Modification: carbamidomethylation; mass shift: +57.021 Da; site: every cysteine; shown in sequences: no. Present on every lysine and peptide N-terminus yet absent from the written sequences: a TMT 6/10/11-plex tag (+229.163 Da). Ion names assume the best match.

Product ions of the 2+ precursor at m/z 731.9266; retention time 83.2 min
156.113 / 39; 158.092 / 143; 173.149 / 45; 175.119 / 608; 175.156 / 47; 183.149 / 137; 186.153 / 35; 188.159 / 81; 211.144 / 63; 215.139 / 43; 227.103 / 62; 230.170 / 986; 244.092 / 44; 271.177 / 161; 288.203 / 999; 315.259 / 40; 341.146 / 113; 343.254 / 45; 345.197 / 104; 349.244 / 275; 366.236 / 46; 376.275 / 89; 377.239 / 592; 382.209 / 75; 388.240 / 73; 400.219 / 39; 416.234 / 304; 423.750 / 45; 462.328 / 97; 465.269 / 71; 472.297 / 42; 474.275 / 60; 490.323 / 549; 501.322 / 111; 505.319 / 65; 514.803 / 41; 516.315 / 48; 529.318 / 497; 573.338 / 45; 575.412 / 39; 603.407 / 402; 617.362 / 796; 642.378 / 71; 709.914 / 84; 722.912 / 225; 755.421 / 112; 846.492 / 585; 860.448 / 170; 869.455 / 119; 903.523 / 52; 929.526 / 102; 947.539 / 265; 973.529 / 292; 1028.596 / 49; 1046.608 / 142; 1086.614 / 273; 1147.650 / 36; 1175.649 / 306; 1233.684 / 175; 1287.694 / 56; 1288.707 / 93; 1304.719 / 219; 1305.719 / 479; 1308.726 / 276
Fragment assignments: y1 at 175.119 | y2 at 288.203 | y4 at 516.315 | y5 at 617.362 | y7 at 860.448 | y8 at 973.529 | y9 at 1086.614 | b1 at 377.239 | b2 at 490.323 | b3 at 603.407 | b5 at 846.492 | b6 at 947.539 | b7 at 1046.608 | b8 at 1175.649 | y1-17 at 158.092 | y2-17 at 271.177 | y3-17 at 400.219 | b6-18 at 929.526 | b7-18 at 1028.596 | a1 at 349.244 | a2 at 462.328 | a3 at 575.412 | a8 at 1147.650 | QD internal at 244.092 | tag ion at 230.170
First choice: FLLQDTVELR
Probability: 0.99
Chemical formula: C64[13C]4H112N15[15N]O19 | Calculated mass: 1461.8394 Da | Backbone bonds with an ion: 8 of 9 | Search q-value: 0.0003 | Precursor neutral mass: 1461.839 Da

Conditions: The study covers Homo sapiens and Mus musculus. Recorded for this sample: method: TMT isobaric labelling, high pH reversed-phase fractionation, nanoLC-MS/MS DDA; fraction: fraction 3. Enzymatic digestion was performed using trypsin. Spectra were acquired by HCD fragmentation.